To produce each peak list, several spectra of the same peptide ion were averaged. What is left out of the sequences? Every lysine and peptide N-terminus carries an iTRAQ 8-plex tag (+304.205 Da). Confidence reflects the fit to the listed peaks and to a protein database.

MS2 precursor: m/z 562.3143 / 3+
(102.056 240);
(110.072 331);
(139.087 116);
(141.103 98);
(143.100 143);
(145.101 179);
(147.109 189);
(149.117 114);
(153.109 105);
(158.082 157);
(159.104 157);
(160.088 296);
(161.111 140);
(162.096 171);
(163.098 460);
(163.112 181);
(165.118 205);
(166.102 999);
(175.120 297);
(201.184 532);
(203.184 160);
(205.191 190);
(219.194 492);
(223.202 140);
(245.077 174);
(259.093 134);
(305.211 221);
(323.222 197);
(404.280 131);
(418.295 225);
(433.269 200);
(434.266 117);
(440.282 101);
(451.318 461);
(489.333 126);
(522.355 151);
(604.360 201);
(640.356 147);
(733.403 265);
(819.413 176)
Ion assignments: 175.12 (y1) | 640.36 (y5) | 404.28 (b1) | 819.41 (b5) | 102.06 (imm. E) | 110.07 (imm. H) | 305.21 (whole tag)
Candidate: VEN[+0.9840]GNIILHTNR
Probability correct: 0.70
Not ruled out: VENGN[+0.9840]IILHTNR 0.15; LADEVDESAK 0.10

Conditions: Species sampled: Escherichia coli. Fragmentation used: HCD.